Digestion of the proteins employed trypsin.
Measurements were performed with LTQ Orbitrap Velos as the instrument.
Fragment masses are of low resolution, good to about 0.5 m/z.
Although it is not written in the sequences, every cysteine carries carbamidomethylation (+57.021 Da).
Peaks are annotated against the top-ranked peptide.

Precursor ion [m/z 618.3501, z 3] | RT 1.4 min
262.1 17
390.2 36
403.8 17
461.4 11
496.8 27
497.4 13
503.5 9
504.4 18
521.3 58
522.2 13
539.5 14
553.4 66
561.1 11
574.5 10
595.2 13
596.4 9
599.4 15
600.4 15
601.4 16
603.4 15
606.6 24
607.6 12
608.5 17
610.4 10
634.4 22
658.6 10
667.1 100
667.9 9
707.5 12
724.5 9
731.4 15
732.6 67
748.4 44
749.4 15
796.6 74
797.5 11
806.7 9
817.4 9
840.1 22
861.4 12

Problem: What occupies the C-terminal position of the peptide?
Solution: It is arginine (R).

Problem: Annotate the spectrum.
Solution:
262.1 y2+ +SR
390.2 y3+ +Q
521.3 y4+ +M
634.4 y5+ +L
748.4 y6+ +N
861.4 y7+ +L
707.5 b7+
403.8 b8++ +V
461.4 b9++ +D
496.8 b10++ +A
553.4 b11++ +L
610.4 b12++ +N
667.1 b13++ +L
732.6 b14++ +M
796.6 b15++ +Q
840.1 b16++ +S
608.5 a6+
522.2 y4+ isotope
749.4 y6+ isotope

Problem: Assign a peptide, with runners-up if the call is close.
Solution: VRPGILAVDALNLMQSR (99%)

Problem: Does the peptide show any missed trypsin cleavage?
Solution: No missed cleavages.

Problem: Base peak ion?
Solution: The peak at m/z 667.1 is assigned to b13++, which represents the first 13 residues (VRPGILAVDALNL), charge 2+.